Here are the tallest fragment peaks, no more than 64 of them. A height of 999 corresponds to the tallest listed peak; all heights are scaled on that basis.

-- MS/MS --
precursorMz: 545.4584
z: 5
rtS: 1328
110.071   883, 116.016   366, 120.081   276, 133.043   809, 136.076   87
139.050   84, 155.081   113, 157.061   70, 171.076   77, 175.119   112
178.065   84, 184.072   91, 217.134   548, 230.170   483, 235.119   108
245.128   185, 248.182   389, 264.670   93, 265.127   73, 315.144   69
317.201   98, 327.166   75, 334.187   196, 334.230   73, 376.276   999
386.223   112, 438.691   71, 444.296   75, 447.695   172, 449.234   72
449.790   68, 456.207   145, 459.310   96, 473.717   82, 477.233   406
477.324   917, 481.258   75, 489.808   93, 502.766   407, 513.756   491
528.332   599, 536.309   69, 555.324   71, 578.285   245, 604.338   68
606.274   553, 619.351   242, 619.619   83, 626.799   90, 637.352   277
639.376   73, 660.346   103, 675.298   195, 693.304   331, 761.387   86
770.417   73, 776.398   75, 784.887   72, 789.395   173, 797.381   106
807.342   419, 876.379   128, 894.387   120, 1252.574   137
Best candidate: [+229.1629]-SC[+57.0215]ESNSPFPVHPGTAEC[+57.0215]C[+57.0215]TK[+229.1629] (0.99)
Formula: C108[13C]8H181N29[15N]2O38S3
Mass error: +0.0 ppm
Protein's organism: Homo sapiens
Explained peaks:
376.276  y1+
477.324  y2+
110.071  imm. H
133.043  imm. C(cam)
606.274  b3+
217.134  PF-CO internal
230.170  tag ion
807.342  b5+
477.233  b2+
693.304  b4+
637.352  y3+
120.081  imm. F
578.285  y13+++
619.351  y3-H2O+
334.187  PVH internal
675.298  b4-H2O+
245.128  PF internal
456.207  PGTAE internal
1252.574  y9+
876.379  b6-H2O+
894.387  b6+
155.081  PG internal
235.119  HP internal
797.381  y4+
317.201  b1+
459.310  y2-H2O+
626.799  y9++
481.258  FPVH internal
327.166  PGTA internal
449.234  a2+
784.887  b12++

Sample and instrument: Taxonomy: Homo sapiens. The sample: material: vitreous humor. enzyme=trypsin. The spectra come from Orbitrap Exploris 480, and fragmentation was by HCD.